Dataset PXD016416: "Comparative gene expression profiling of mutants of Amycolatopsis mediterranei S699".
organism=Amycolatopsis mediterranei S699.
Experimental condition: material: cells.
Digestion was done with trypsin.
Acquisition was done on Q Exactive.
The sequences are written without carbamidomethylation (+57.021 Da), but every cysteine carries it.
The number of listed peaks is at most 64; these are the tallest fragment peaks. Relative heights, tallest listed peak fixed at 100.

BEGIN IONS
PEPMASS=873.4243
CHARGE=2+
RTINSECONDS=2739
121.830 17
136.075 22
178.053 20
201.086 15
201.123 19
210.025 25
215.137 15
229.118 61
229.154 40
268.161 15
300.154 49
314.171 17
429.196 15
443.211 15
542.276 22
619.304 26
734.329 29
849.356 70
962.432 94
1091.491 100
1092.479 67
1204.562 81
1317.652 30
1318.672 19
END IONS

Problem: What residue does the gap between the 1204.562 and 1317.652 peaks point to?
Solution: A residue mass of 113.084, that of leucine or isoleucine (L/I), matches the observed gap of 113.090.

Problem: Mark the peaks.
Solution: [(619.30, "y5"), (734.33, "y6"), (849.36, "y7"), (962.43, "y8"), (1091.49, "y9"), (1204.56, "y10"), (1317.65, "y11"), (229.12, "b2"), (300.15, "b3"), (429.20, "b4"), (542.28, "b5"), (201.12, "a2"), (201.09, "int(EA)"), (314.17, "int(AEL)"), (443.21, "int(EAEL)")]

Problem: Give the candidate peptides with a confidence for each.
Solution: VEAELLELDDEESVR [confident, 99%]

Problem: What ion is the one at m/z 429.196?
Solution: What appears at m/z 429.196 is b4, namely the first 4 residues (VEAE), charge 1+.

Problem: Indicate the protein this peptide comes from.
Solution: Ribosome-binding ATPase YchF (ychF, A0A9R0P5J1), residues 236 to 250.

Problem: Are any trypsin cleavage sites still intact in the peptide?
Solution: Missed sites: 0.